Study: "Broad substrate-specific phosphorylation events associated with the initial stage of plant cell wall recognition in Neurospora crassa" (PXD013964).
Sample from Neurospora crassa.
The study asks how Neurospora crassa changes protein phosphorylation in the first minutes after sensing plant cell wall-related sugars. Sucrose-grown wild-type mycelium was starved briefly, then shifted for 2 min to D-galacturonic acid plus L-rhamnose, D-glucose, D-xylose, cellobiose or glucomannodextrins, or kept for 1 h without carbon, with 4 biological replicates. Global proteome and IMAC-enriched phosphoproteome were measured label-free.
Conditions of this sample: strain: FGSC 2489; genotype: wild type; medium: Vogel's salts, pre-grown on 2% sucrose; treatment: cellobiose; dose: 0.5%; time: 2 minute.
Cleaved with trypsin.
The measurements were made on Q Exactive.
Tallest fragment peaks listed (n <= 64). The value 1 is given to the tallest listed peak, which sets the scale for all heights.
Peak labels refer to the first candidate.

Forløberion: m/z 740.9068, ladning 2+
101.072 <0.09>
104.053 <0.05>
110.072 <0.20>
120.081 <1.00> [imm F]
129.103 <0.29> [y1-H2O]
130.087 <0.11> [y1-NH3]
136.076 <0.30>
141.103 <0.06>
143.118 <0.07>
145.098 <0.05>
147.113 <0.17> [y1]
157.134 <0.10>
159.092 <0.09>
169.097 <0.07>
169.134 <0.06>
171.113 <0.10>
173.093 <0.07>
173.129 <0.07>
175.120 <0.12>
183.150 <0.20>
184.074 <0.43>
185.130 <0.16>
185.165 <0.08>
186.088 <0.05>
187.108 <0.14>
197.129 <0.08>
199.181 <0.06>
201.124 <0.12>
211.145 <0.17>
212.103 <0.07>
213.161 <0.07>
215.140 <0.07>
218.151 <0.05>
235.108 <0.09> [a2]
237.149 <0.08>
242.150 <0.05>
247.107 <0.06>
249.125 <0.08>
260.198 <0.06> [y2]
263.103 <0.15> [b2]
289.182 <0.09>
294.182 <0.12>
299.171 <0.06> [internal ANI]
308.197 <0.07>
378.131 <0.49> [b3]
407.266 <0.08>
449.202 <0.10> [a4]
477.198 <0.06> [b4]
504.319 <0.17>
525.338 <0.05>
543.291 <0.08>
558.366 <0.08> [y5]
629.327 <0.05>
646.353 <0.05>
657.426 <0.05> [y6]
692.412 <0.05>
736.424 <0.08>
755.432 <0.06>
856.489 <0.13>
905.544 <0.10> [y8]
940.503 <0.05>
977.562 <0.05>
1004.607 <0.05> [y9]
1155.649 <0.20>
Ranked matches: {"FDDVVTFVANIIK": "firm"}
Formula: C70H109N15O20
Calculated mass: 1479.7973 Da
Share of listed intensity explained: 37%
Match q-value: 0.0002
Source protein: DUF1688-domain-containing protein (NCU01240, V5IMX0)
Residues: 121-133
Protein's organism: Neurospora crassa
Stretches of unproven order: F1-D2, T6-F7, A9-I11